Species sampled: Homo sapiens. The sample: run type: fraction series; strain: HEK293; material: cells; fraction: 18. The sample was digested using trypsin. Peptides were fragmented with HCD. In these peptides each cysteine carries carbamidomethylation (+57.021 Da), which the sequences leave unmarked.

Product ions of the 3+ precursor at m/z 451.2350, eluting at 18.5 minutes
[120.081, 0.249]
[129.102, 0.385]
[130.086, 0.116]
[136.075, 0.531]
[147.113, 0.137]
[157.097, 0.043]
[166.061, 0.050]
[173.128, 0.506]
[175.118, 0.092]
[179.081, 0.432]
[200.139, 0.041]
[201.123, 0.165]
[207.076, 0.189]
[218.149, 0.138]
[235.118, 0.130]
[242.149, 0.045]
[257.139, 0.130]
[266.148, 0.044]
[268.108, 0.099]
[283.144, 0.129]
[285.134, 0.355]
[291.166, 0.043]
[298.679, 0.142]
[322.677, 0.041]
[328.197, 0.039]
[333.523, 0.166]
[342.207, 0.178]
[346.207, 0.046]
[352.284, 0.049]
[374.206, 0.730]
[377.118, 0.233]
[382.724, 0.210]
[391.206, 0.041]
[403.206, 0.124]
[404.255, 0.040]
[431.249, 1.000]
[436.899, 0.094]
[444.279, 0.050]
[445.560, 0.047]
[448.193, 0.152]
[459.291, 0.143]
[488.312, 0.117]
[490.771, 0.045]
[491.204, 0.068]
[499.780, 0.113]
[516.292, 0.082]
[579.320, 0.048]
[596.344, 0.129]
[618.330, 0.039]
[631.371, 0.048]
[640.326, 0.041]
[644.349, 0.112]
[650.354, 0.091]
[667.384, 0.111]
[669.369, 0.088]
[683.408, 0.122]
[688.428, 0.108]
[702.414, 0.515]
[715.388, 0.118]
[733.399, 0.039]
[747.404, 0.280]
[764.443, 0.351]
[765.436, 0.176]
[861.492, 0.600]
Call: (carb)-YFHPPAHLQAK (confidence 0.99)
PTMs: carbamylation on the N-terminus; Molecular formula: C64H90N18O15; Calculated mass: 1350.6833 Da; Share of listed intensity explained: 68%; Stretches of unproven order: none
Assignments:
ion	m/z
imm F	120.08
y1-H2O	129.10
y1-NH3	130.09
imm Y	136.08
y1	147.11
a1	179.08
y2-H2O	200.14
y2-NH3	201.12
b1	207.08
y2	218.15
internal-HP	235.12
internal-LQ	242.15
internal-FH-CO	257.14
internal-PPA	266.15
internal-FH	285.13
y5 2+	298.68
y3-H2O	328.20
y9 3+	333.52
y3	346.21
y7-NH3 2+	374.21
y7 2+	382.72
internal-HPPA	403.21
y8 2+	431.25
precursor-NH3 3+	445.56
y4	459.29
b3	491.20
y9 2+	499.78
internal-PPAHL	516.29
y5-NH3	579.32
y5	596.34
internal-PAHLQA	618.33
internal-PPAHLQ	644.35
y6-NH3	650.35
y6	667.38
y7	764.44
y8	861.49